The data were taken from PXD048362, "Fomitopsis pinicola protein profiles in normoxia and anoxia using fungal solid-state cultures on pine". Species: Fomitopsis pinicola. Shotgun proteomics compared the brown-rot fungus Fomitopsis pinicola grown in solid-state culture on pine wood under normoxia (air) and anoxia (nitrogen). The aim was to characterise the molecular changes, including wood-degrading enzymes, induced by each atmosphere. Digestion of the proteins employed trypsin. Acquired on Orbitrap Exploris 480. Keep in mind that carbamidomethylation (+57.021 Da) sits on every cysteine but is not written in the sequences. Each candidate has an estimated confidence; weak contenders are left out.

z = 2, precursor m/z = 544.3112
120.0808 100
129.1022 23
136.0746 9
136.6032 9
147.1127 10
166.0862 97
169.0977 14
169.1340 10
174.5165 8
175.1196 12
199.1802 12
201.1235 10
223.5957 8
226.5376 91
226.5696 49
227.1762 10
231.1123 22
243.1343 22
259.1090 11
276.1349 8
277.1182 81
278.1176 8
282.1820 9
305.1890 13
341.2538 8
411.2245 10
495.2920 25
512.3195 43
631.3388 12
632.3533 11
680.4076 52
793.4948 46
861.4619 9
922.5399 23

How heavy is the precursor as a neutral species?
It is 1086.608 Da, since (m/z − 1.00728) × 2 gives that value.

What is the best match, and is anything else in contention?
- KLVGNPALEF: 0.99

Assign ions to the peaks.
166.0862: y1; 341.2538: b3; 512.3195: b5; 305.1890: b6^2; 680.4076: b7; 793.4948: b8; 922.5399: b9; 277.1182: y2-H2O; 495.2920: b5-NH3; 169.0977: int(PA); 243.1343: int(LE); 282.1820: int(PAL); 411.2245: int(PALE); 120.0808: imm. F